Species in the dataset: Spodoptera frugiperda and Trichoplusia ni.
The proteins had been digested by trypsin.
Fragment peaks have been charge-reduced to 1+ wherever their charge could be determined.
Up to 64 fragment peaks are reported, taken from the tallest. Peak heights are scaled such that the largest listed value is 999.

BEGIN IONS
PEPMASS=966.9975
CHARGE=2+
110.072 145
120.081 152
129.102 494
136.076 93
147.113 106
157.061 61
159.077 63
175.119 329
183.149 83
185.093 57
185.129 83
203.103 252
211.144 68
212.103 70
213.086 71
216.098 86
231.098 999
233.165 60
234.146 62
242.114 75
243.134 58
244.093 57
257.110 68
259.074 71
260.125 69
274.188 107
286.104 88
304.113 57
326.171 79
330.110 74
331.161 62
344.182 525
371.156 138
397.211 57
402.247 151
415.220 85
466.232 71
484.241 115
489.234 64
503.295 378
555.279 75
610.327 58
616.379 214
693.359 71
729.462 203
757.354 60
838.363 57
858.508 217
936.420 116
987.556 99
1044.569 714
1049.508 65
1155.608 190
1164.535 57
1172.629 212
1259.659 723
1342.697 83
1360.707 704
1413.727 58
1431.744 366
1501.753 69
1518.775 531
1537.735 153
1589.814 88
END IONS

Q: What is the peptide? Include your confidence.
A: TELASATSQGEELLTQVR, confident

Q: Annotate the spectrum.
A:
m/z 231.098: b(2)
m/z 1259.659: y(11)
m/z 1044.569: y(9)
m/z 1360.707: y(12)
m/z 1518.775: y(14)
m/z 344.182: b(3)
m/z 503.295: y(4)
m/z 1431.744: y(13)
m/z 175.119: y(1)
m/z 203.103: a(2)
m/z 858.508: y(7)
m/z 616.379: y(5)
m/z 1172.629: y(10)
m/z 729.462: y(6)
m/z 1155.608: y(10)-NH3
m/z 402.247: y(3)
m/z 484.241: b(5)-H2O
m/z 274.188: y(2)
m/z 987.556: y(8)
m/z 1589.814: y(15)
m/z 216.098: int. SQ
m/z 415.220: b(4)
m/z 1342.697: y(12)-H2O
m/z 185.129: int. LA
m/z 326.171: b(3)-H2O
m/z 555.279: b(6)-H2O
m/z 242.114: int. SAT-H2O
m/z 213.086: b(2)-H2O
m/z 260.125: int. SAT
m/z 1501.753: y(14)-NH3
m/z 159.077: int. AS
m/z 331.161: int. ASAT
m/z 1413.727: y(13)-H2O
m/z 243.134: int. EL
m/z 397.211: b(4)-H2O

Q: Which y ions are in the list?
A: y1, y2, y3, y4, y5, y6, y7, y8, y9, y10, y11, y12, y13, y14 and y15.

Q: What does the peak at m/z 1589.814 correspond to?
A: What appears at m/z 1589.814 is y(15), namely the last 15 residues (ASATSQGEELLTQVR), charge 1+.